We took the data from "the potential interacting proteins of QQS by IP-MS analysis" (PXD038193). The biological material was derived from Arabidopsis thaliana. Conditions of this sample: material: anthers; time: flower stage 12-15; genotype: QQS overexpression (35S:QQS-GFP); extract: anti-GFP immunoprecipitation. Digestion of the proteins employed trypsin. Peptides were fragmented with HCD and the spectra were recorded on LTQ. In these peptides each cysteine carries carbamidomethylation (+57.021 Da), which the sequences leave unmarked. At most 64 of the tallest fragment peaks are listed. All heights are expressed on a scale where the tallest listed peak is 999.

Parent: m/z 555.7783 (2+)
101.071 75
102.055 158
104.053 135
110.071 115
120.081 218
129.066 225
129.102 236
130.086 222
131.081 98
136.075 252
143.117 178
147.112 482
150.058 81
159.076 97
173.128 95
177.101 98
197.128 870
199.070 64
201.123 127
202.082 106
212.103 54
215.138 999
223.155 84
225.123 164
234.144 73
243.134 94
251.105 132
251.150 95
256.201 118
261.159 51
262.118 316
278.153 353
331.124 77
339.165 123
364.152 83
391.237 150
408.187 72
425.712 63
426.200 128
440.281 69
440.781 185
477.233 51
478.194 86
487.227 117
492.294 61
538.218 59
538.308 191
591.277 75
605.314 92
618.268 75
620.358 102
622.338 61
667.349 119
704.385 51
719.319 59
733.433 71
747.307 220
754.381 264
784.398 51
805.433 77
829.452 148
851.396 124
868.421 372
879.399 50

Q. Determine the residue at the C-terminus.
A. Lysine, i.e. K.

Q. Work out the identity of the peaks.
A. 147.112 is y1 +K, 278.153 is y2 +M, 391.237 is y3 +L, 538.308 is y4 +F, 667.349 is y5 +E, 754.381 is y6 +S, 868.421 is y7 +N, 243.134 is b2 +EI, 129.102 is y1-H2O, 130.086 is y1-NH3, 851.396 is y7-NH3, 425.712 is y7-H2O++, 225.123 is b2-H2O, 339.165 is b3-H2O, 426.200 is b4-H2O, 102.055 is a1, 215.138 is a2, 202.082 is internal-NS, 261.159 is internal-FL, 331.124 is internal-NSE, 364.152 is internal-SEF, 477.233 is internal-SEFL, 478.194 is internal-NSEF, 104.053 is imm(M), 120.081 is imm(F)

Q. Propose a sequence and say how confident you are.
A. EINSEFLMK
Confidence in the match: near certain, 99%

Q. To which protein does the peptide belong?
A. Peroxisomal fatty acid beta-oxidation multifunctional protein AIM1 (AIM1, Q9ZPI6), residues 339 to 347 (other genes whose proteins hold it: 2).

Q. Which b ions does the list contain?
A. b2.

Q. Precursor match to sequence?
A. Theoretical m/z = 555.7786, thus error = -0.6 ppm.

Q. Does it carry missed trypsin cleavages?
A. Missed cleavages: none.